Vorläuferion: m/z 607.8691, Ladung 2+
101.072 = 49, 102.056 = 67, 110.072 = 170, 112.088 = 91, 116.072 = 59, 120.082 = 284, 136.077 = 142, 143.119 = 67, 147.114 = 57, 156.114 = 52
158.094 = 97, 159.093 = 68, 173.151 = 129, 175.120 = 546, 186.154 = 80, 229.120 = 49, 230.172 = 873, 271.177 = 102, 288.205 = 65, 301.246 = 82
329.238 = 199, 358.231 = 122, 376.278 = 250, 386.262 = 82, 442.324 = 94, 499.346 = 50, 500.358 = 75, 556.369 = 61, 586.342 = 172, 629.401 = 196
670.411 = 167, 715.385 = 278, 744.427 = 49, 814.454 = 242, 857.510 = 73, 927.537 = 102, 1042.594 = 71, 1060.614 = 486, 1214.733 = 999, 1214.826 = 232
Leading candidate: (tmt)-QLDEVILR (prob. 99%)
Formula: C51[13C]4H96N13[15N]O16
Theoretical neutral mass: 1213.7233 Da
Backbone bonds with an ion: 7 of 7
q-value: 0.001
Taxon: Cupriavidus necator
Residues the ladder does not order: none
Assigned peaks: 175.120 [y1]; 288.205 [y2]; 500.358 [y4]; 629.401 [y5]; 744.427 [y6]; 857.510 [y7]; 358.231 [b1]; 586.342 [b3]; 715.385 [b4]; 814.454 [b5]; 927.537 [b6]; 158.094 [y1-NH3]; 271.177 [y2-NH3]; 1214.733 [parent]; 101.072 [imm Q]; 102.056 [imm E]; 112.088 [imm R-NH3]; 230.172 [cleaved tag]

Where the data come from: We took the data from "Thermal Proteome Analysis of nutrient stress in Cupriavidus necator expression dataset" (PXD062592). The biological source of the sample is Cupriavidus necator H16. The sample: strain: H16; material: cells. Digested with trypsin. Instrument of acquisition: Q Exactive. Fragment m/z values are singly charged equivalents where a charge could be assigned, and as recorded otherwise.